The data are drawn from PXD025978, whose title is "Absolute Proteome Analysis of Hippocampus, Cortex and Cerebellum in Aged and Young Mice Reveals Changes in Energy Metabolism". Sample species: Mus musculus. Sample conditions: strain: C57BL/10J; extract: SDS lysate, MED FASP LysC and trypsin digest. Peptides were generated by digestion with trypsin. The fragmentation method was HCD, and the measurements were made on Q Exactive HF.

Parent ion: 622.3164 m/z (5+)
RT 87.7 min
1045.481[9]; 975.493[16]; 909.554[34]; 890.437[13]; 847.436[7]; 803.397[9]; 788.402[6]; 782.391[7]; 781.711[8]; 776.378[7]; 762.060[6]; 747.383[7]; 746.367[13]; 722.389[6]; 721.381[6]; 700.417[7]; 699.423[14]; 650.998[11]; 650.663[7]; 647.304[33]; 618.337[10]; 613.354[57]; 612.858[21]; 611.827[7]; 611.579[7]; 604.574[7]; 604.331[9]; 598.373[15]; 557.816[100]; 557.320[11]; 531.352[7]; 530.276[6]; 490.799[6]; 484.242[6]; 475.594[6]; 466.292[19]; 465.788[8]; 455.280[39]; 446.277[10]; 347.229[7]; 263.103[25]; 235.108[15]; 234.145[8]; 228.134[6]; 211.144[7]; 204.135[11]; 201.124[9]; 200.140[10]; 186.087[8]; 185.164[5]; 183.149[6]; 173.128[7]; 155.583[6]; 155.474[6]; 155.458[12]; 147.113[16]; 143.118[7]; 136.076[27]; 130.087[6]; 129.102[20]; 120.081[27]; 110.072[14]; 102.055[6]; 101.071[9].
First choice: KPEEYVGQNIGLSTCRHTAEEYAALLSK, highly likely
Mass error: +2.0 ppm
Intensity explained: 28%
Bonds covered: 11 of 27
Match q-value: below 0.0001
Protein match: NmrA-like family domain-containing protein 1 (Nmral1, Q8K2T1)
Protein positions: 213-240
Measured neutral mass: 3106.546 Da
Peak identities: 101.07 -> Imm-Q; 102.06 -> Imm-E; 110.07 -> Imm-H; 129.10 -> y1-H2O; 130.09 -> y1-NH3; 136.08 -> Imm-Y; 147.11 -> y1; 234.15 -> y2; 347.23 -> y3; 484.24 -> b4; 531.35 -> y5; 647.30 -> b5; 650.66 -> y18³⁺; 651.00 -> y18³⁺ 13C; 746.37 -> b6; 781.71 -> b21³⁺; 803.40 -> b7; 890.44 -> y16²⁺; 975.49 -> y18²⁺